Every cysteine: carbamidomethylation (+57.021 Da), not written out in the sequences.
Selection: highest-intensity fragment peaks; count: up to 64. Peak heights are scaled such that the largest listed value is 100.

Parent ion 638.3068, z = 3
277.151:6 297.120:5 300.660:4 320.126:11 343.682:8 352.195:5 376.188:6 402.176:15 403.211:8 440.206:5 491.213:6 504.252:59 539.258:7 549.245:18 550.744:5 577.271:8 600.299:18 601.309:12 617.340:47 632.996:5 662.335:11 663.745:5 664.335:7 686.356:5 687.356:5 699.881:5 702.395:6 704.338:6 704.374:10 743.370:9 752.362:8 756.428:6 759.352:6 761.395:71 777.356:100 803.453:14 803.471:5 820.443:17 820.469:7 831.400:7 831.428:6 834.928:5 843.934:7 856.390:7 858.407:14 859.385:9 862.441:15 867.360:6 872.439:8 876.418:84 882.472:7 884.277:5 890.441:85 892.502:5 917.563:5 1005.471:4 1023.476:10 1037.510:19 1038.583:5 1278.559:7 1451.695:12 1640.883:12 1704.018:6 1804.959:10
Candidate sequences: {"THYFLDLFDGSLTNNR": "very likely"}
PTMs: none | Formula: C86H125N23O27 | Monoisotopic mass: 1911.9115 Da | Matched intensity: 73% | Neutral mass: 1911.899 Da
Annotated peaks: y3 = 403.21; y4 = 504.25; y5 = 617.34; y6 = 704.37; y7 = 761.40; y8 = 876.42; y9 = 1023.48; b3 = 402.18; b4 = 549.25; b5 = 662.34; b6 = 777.36; b7 = 890.44; b8 = 1037.51; y5-NH3 = 600.30; y5-NH3 2+ = 300.66; y6-H2O = 686.36; y6-H2O 2+ = 343.68; y7-H2O = 743.37; y8-H2O = 858.41; y8-NH3 = 859.39; y9-H2O = 1005.47; b6-H2O = 759.35; b7-H2O = 872.44; b11-H2O = 1278.56; a7 = 862.44; internal FDG = 320.13; internal FLD = 376.19; internal DLFD = 491.21

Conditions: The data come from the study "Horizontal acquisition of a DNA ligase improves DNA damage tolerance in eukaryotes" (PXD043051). organism=Adineta vaga. Conditions of this sample: material: whole animal soluble protein extract. The protein sample was treated with trypsin for digestion. MS used: timsTOF Pro.